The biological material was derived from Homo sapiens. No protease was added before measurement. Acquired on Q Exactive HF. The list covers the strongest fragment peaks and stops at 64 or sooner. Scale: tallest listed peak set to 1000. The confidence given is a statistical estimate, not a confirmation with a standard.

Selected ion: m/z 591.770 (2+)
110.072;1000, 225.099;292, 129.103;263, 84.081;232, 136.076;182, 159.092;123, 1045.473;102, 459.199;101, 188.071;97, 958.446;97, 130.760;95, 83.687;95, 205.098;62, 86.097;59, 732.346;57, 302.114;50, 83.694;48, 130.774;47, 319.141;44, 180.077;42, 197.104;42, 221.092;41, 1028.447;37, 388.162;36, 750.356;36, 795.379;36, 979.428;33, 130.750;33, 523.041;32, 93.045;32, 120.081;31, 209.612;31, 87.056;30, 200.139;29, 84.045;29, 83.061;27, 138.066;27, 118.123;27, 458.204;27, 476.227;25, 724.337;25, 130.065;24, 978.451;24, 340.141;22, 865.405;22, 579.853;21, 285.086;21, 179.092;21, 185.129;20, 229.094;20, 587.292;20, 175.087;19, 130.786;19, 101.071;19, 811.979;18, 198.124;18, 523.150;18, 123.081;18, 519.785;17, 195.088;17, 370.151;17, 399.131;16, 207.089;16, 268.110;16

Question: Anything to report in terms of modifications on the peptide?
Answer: No.

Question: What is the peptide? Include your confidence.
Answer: HSYAKYNNW (confidence 0.99)

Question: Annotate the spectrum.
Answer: y1 = 205.10, y2 = 319.14, y5 = 724.34, y6 = 795.38, y7 = 958.45, y8 = 1045.47, b2 = 225.10, b3 = 388.16, b4 = 459.20, b5 = 587.29, b6 = 750.36, b8 = 978.45, y2-NH3 = 302.11, y8-NH3 = 1028.45, b2-H2O = 207.09, b3-H2O = 370.15, b6-H2O = 732.35, a2 = 197.10, int AK = 200.14, int NN = 229.09, K-NH3 immonium = 84.08, N immonium = 87.06, H immonium = 110.07, Y immonium = 136.08, W immonium = 159.09

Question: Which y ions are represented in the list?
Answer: y1, y2, y5, y6, y7 and y8.

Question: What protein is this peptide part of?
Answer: Mast cell carboxypeptidase A (CPA3, P15088), residues 114 to 122.

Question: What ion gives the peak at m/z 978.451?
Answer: m/z 978.451 corresponds to b8, i.e. the first 8 residues (HSYAKYNN), charge 1+.

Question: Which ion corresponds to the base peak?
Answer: That peak, m/z 110.072, is H immonium: the immonium ion of histidine.